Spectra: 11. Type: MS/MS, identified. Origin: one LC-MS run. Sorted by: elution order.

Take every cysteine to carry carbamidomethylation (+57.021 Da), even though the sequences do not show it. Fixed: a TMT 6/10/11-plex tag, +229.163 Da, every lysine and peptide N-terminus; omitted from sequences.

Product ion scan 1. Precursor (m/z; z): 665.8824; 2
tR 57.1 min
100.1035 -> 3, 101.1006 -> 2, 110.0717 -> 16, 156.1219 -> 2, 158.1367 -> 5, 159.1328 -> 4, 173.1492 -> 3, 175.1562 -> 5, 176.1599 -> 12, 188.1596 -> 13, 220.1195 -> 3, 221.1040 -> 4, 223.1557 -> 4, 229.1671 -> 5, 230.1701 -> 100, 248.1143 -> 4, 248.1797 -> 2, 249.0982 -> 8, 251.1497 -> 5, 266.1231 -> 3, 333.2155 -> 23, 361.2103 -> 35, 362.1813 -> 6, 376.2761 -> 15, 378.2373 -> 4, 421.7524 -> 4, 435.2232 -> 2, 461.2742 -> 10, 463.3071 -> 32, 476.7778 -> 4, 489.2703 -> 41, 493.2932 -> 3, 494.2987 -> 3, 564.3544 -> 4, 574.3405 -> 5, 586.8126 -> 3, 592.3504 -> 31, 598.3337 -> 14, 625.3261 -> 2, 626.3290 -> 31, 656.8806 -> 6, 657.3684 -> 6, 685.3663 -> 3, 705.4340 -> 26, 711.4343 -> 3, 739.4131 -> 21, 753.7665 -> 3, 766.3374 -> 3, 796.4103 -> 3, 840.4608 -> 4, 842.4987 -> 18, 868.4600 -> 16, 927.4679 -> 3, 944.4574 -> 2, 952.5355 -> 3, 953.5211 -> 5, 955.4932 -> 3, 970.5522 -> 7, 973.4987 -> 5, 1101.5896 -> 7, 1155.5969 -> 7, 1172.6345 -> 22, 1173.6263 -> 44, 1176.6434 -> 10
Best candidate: MQHLESK
Confidence: very high, 99%
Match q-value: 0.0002
Measured neutral mass: 1329.750 Da
Explained peaks: y1 376.2761; y2 463.3071; y3 592.3504; y4 705.4340; y5 842.4987; y5(2+) 421.7524; y6 970.5522; b1 361.2103; b2 489.2703; b3 626.3290; b4 739.4131; b5 868.4600; b6 955.4932; y3-H2O 574.3405; y6-H2O 952.5355; y6-NH3 953.5211; y6-H2O(2+) 476.7778; a1 333.2155; a2 461.2742; a3 598.3337; a5 840.4608; precursor-H2O(2+) 656.8806; precursor-NH3(2+) 657.3684; internal-HL-CO 223.1557; internal-HL 251.1497; internal-QH 266.1231; imm H 110.0717; tag ion 230.1701

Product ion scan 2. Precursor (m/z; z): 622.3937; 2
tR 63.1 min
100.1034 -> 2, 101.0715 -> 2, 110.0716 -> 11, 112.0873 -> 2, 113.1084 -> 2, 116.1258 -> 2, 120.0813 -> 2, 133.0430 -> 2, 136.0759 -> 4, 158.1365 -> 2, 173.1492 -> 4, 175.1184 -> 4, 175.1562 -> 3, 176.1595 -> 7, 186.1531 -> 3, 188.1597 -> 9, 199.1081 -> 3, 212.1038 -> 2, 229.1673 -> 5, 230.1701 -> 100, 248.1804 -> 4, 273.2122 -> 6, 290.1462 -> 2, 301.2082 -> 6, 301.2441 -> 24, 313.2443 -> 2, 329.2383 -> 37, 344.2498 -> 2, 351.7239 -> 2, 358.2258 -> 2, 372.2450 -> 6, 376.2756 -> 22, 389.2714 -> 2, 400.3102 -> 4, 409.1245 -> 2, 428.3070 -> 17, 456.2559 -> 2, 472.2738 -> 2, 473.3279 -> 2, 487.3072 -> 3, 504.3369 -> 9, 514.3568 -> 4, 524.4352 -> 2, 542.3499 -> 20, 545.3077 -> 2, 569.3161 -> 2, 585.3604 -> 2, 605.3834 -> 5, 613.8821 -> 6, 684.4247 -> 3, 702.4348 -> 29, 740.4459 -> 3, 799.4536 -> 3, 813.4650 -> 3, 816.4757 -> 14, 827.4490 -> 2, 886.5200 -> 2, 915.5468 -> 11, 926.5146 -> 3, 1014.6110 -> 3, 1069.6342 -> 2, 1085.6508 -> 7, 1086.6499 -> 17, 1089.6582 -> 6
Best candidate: VVNPTQK
Confidence: very high, 99%
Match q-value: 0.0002
Measured neutral mass: 1242.773 Da
Explained peaks: y1 376.2756; y2 504.3369; y3 605.3834; y4 702.4348; y4(2+) 351.7239; y5 816.4757; y6 915.5468; b1 329.2383; b2 428.3070; b3 542.3499; b5 740.4459; y2-NH3 487.3072; y4-H2O 684.4247; y5-NH3 799.4536; a1 301.2441; a2 400.3102; a3 514.3568; precursor-NH3(2+) 613.8821; internal-PT 199.1081; internal-NP 212.1038; imm Q 101.0715; tag ion 230.1701

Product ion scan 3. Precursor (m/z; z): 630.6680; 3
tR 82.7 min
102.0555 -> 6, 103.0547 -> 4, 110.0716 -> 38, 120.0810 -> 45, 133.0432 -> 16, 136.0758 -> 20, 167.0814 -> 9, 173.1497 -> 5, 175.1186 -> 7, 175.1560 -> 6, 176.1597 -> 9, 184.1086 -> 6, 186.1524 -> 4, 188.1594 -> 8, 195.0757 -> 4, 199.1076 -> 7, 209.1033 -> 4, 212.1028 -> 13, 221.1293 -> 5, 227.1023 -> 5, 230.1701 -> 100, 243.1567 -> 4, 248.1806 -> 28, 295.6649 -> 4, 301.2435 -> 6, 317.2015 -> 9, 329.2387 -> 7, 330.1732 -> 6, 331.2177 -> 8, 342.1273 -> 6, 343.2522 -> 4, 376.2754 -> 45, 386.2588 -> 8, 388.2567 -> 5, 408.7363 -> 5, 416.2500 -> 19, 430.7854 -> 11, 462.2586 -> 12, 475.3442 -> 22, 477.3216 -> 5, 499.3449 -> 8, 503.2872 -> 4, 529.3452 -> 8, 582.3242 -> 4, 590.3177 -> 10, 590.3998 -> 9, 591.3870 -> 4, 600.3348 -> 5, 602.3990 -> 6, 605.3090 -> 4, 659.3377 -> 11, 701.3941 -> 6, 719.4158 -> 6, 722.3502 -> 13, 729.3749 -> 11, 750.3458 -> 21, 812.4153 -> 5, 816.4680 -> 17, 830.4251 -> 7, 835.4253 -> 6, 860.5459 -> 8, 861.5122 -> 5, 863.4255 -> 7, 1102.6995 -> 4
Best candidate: TMQCLPNPEDVK
Confidence: very high, 99%
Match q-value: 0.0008
Measured neutral mass: 1888.982 Da
Explained peaks: y1 376.2754; y2 475.3442; y4 719.4158; y5 816.4680; y5(2+) 408.7363; b1 331.2177; b2 462.2586; b3 590.3177; b4 750.3458; b5 863.4255; a4 722.3502; internal-PED 342.1273; imm E 102.0555; imm C(cam) 133.0432; tag ion 230.1701

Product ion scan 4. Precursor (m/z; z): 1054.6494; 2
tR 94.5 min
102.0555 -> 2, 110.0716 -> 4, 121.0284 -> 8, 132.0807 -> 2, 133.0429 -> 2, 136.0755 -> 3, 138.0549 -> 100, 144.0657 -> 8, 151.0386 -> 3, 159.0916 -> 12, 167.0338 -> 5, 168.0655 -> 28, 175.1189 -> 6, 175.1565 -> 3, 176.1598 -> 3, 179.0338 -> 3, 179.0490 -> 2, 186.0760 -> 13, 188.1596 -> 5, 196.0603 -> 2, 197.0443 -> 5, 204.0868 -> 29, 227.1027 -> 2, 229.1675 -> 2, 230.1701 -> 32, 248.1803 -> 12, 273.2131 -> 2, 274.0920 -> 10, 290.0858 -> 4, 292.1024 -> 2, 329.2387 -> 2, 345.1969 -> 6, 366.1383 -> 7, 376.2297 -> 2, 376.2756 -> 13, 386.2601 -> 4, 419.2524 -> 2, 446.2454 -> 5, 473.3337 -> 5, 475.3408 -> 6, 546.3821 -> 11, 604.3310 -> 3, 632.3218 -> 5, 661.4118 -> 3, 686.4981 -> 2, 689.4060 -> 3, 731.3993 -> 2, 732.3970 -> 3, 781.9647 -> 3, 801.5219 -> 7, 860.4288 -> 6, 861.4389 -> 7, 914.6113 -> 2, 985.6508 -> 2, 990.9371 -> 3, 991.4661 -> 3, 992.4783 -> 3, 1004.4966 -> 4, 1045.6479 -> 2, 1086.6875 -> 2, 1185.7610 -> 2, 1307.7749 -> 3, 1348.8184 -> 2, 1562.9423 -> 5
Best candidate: VKDLATVYVDAVK
Confidence: very high, 99%
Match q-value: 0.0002
Protein's organism: Canis lupus
Measured neutral mass: 2107.284 Da
Explained peaks: y1 376.2756; y2 475.3408; y3 546.3821; y4 661.4118; y10 1307.7749; b1 329.2387; b2 686.4981; b3 801.5219; b4 914.6113; b5 985.6508; b6 1086.6875; b7 1185.7610; b8 1348.8184; b10 1562.9423; b10(2+) 781.9647; precursor-H2O(2+) 1045.6479; imm Y 136.0755; tag ion 230.1701

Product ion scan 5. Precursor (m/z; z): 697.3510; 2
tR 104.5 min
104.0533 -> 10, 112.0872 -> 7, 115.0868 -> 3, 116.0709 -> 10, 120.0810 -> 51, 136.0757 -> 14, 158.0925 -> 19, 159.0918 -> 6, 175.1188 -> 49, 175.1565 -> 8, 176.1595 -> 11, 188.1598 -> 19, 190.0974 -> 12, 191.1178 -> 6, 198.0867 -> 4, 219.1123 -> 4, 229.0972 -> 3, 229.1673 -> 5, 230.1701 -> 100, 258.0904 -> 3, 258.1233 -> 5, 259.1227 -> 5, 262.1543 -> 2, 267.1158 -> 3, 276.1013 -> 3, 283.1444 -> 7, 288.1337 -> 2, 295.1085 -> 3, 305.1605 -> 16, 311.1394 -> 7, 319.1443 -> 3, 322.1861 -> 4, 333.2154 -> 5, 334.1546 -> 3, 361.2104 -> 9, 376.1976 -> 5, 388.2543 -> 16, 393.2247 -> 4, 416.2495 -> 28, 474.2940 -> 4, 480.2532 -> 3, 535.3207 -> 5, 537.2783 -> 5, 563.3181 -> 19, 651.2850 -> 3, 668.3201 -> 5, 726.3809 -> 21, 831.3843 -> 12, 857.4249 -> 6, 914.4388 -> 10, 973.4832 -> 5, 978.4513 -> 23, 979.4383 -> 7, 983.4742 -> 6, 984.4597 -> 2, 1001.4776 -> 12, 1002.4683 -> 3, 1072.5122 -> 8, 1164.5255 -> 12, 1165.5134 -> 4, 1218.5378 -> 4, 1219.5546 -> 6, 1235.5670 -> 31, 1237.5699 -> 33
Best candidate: WFYMGSAFR
Confidence: very high, 99%
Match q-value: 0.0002
Measured neutral mass: 1392.687 Da
Explained peaks: y1 175.1188; y2 322.1861; y3 393.2247; y4 480.2532; y5 537.2783; y6 668.3201; y7 831.3843; y8 978.4513; b1 416.2495; b2 563.3181; b3 726.3809; b4 857.4249; b5 914.4388; b6 1001.4776; b7 1072.5122; y1-NH3 158.0925; y2-NH3 305.1605; y3-NH3 376.1976; b6-H2O 983.4742; a1 388.2543; a2 535.3207; a6 973.4832; internal-AF-CO 191.1178; internal-AF 219.1123; internal-MGS-H2O 258.0904; internal-YM-CO 267.1158; internal-MGS 276.1013; internal-FY-CO 283.1444; internal-YM 295.1085; internal-FY 311.1394; imm M 104.0533; imm R-NH3 112.0872; imm F 120.0810; imm Y 136.0757; imm W 159.0918; tag ion 230.1701

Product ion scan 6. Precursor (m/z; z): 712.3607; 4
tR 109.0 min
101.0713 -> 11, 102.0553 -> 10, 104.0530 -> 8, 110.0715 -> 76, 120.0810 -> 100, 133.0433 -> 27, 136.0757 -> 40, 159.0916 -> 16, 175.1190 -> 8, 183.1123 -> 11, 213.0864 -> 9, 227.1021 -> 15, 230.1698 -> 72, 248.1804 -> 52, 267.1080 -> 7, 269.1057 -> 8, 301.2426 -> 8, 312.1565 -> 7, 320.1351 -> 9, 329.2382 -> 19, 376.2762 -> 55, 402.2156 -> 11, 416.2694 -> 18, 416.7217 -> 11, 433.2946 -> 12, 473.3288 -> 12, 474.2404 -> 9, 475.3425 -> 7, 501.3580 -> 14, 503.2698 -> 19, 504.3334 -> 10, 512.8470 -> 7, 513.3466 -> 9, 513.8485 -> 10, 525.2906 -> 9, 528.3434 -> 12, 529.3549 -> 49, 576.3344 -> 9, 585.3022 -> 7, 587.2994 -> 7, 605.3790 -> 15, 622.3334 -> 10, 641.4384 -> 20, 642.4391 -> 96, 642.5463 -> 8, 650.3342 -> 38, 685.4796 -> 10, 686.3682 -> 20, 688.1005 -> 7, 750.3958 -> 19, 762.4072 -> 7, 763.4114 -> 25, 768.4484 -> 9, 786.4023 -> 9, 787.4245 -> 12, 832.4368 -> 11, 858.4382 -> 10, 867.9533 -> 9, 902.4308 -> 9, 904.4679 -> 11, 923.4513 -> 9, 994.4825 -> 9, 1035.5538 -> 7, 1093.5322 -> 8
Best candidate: GDTFICAVM(+15.99)HEALHNHYTQK
Confidence: high, 90%
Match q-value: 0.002
Measured neutral mass: 2845.414 Da
Explained peaks: y1 376.2762; y2 504.3334; y3 605.3790; y4 768.4484; y12(3+) 585.3022; b2 402.2156; b3 503.2698; b4 650.3342; b5 763.4114; b6 923.4513; b7 994.4825; imm Q 101.0713; imm E 102.0553; imm M 104.0530; imm H 110.0715; imm F 120.0810; imm C(cam) 133.0433; imm Y 136.0757; tag ion 230.1698

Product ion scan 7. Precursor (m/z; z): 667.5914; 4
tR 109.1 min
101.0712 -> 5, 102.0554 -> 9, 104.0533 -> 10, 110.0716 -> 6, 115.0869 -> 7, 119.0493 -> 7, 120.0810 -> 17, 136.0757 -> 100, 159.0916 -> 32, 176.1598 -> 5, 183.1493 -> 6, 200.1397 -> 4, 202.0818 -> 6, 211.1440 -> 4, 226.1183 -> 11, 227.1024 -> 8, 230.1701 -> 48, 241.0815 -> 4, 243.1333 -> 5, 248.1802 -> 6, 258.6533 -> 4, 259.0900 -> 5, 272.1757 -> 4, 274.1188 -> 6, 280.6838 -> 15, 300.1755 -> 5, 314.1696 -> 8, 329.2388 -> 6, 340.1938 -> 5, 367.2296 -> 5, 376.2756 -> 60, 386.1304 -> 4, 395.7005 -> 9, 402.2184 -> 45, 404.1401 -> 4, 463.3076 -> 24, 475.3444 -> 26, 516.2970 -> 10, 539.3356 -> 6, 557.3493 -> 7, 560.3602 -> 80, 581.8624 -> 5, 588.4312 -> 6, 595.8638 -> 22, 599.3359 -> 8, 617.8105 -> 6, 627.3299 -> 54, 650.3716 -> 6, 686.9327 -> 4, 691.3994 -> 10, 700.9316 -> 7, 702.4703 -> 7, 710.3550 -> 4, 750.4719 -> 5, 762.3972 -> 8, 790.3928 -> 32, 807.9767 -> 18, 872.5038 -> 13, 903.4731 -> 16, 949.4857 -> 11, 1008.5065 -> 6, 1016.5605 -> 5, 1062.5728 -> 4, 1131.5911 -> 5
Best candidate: GDPQYLLDSNSWIEEMPSK
Confidence: very high, 99%
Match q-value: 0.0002
Measured neutral mass: 2666.336 Da
Explained peaks: y1 376.2756; y2 463.3076; y3 560.3602; y3(2+) 280.6838; y4 691.3994; y6 949.4857; y7 1062.5728; b2 402.2184; b4 627.3299; b5 790.3928; b6 903.4731; b7 1016.5605; b8 1131.5911; a4 599.3359; a5 762.3972; internal-SN 202.0818; internal-PQ 226.1183; internal-EE-H2O 241.0815; internal-IE 243.1333; internal-EE 259.0900; internal-SW 274.1188; internal-DSNS 404.1401; imm Q 101.0712; imm E 102.0554; imm M 104.0533; imm Y 136.0757; imm W 159.0916; tag ion 230.1701

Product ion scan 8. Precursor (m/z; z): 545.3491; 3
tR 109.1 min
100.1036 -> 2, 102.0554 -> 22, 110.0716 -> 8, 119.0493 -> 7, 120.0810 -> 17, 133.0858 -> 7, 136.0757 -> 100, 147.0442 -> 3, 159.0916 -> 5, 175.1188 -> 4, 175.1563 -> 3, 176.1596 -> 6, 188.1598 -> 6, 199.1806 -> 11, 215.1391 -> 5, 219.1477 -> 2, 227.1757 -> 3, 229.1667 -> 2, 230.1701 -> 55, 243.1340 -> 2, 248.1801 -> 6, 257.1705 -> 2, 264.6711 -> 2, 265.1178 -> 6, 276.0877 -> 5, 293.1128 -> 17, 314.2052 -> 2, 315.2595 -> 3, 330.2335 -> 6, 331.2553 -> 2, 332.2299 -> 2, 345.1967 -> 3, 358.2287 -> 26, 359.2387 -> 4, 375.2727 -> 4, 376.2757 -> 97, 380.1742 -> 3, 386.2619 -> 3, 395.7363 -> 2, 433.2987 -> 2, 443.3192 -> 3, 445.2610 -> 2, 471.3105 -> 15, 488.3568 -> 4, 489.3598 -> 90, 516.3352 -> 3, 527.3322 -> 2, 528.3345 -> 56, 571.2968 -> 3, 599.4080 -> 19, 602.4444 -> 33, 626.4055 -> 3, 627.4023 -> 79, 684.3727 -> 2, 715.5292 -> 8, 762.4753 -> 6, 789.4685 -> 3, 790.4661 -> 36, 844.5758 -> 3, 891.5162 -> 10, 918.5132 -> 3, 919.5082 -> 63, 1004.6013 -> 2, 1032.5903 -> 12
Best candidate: QLGVYELLLK
Confidence: very high, 99%
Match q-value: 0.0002
Protein's organism: Canis lupus
Measured neutral mass: 1633.025 Da
Explained peaks: y1 376.2757; y2 489.3598; y3 602.4444; y4 715.5292; y5 844.5758; b1 358.2287; b2 471.3105; b3 528.3345; b4 627.4023; b5 790.4661; b6 919.5082; b7 1032.5903; a1 330.2335; a2 443.3192; a4 599.4080; a5 762.4753; a6 891.5162; a7 1004.6013; internal-LL-CO 199.1806; internal-EL-CO 215.1391; internal-LL 227.1757; internal-EL 243.1340; internal-YE-CO 265.1178; internal-YE 293.1128; imm E 102.0554; imm Y 136.0757; tag ion 230.1701

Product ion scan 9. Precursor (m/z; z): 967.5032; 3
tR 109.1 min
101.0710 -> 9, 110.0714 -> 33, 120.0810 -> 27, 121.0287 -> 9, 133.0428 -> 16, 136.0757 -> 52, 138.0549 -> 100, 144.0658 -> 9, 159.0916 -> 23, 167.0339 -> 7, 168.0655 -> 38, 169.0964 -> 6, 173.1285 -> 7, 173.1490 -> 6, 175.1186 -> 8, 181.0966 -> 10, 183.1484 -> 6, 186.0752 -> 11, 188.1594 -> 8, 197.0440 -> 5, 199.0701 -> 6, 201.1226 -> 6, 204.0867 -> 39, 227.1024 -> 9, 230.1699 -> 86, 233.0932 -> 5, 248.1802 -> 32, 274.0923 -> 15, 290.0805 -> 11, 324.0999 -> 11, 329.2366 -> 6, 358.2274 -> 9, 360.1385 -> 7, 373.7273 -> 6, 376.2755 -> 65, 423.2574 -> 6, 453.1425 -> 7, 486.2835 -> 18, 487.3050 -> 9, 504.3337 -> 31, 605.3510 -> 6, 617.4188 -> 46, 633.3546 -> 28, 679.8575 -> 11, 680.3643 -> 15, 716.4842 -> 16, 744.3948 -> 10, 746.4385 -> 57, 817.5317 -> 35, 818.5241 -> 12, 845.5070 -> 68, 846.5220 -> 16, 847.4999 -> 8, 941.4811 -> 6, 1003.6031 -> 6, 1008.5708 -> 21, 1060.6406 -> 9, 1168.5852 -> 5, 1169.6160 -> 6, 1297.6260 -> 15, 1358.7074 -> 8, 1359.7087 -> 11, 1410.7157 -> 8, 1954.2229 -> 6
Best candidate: QQFLVYCEIDGSGNGWTVLQK
Confidence: very high, 99%
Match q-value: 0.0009
Protein's organism: Canis lupus
Measured neutral mass: 2899.488 Da
Explained peaks: y1 376.2755; y2 504.3337; y3 617.4188; y4 716.4842; y5 817.5317; y6 1003.6031; y7 1060.6406; b1 358.2274; b2 486.2835; b3 633.3546; b4 746.4385; b5 845.5070; b6 1008.5708; b7 1168.5852; b8 1297.6260; b9 1410.7157; y2-NH3 487.3050; y11-NH3 1358.7074; y11-NH3(2+) 679.8575; a3 605.3510; internal-TV-CO 173.1285; internal-TV 201.1226; internal-CE 290.0805; internal-YC 324.0999; internal-YCE 453.1425; imm Q 101.0710; imm F 120.0810; imm C(cam) 133.0428; imm Y 136.0757; imm W 159.0916; tag ion 230.1699; y11-NH3(2+) M+1 680.3643; y11-NH3 M+1 1359.7087

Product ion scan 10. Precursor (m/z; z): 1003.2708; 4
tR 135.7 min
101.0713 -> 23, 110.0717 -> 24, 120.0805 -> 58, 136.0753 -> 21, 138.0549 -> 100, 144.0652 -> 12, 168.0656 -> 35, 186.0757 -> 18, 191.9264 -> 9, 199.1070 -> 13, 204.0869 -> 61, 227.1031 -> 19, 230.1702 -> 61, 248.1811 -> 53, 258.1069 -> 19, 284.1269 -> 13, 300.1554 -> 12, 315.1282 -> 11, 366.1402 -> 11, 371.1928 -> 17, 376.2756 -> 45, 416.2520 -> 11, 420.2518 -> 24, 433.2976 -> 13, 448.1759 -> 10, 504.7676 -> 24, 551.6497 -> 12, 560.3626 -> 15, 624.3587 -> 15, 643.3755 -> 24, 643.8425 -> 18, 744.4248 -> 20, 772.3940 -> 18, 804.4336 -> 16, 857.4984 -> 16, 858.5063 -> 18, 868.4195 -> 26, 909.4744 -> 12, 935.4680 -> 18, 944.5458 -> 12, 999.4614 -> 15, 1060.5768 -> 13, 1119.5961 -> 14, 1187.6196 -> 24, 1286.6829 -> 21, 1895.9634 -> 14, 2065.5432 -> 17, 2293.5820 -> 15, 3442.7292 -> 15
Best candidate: WVQTLSDQVQEGVLNTQVTQELTALMDETM(+15.99)K
Confidence: high, 90%
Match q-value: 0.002
Measured neutral mass: 4009.054 Da
Explained peaks: y1 376.2756; y3 624.3587; y5 868.4195; y6 999.4614; b1 416.2520; b3 643.3755; b4 744.4248; b5 857.4984; b6 944.5458; b8 1187.6196; b9 1286.6829; y3-CH4SO 560.3626; y5-CH4SO 804.4336; y6-CH4SO 935.4680; y8-CH4SO 1119.5961; internal-QEG 315.1282; internal-QEL 371.1928; imm Q 101.0713; tag ion 230.1702

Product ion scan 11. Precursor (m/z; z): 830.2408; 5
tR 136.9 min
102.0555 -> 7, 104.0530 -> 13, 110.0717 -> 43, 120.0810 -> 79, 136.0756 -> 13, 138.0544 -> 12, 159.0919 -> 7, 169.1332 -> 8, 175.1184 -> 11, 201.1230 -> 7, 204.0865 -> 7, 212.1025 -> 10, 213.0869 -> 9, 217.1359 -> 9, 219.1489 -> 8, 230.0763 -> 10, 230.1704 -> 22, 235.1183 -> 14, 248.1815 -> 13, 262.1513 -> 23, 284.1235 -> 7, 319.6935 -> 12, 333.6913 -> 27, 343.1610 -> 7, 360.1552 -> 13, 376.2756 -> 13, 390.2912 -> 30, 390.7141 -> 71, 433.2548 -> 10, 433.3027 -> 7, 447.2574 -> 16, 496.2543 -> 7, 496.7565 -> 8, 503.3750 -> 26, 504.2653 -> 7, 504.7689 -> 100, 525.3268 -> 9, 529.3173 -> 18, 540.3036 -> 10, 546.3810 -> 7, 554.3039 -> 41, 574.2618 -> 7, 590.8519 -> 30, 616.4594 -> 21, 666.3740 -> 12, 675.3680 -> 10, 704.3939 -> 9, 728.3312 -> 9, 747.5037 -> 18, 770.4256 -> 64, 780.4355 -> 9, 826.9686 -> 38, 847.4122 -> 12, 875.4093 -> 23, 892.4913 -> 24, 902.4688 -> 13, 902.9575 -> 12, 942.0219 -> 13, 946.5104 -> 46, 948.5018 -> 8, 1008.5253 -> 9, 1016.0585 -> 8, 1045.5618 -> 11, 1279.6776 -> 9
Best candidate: FFKPAMPFDLMVFVTNPDGSPAPHVPVGIQNYR
Confidence: high, 90%
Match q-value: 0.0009
Protein's organism: Canis lupus
Measured neutral mass: 4146.168 Da
Explained peaks: y1 175.1184; y8 946.5104; y9 1045.5618; y11 1279.6776; y17(2+) 902.4688; b5(2+) 525.3268; b6(2+) 590.8519; b9(2+) 770.4256; b10(2+) 826.9686; b11(2+) 892.4913; b12(2+) 942.0219; b8-NH3(2+) 704.3939; internal-PFD 360.1552; internal-HVPV 433.2548; internal-VFVT 447.2574; imm M 104.0530; imm H 110.0717; imm F 120.0810; imm Y 136.0756; tag ion 230.1704

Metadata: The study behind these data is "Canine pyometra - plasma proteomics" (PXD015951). The biological material was derived from Canis lupus familiaris. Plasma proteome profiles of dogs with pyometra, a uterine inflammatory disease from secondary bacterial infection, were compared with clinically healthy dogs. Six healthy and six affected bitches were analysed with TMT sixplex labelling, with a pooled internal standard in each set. The protease used was trypsin. Mass spectrometer used: Q Exactive Plus.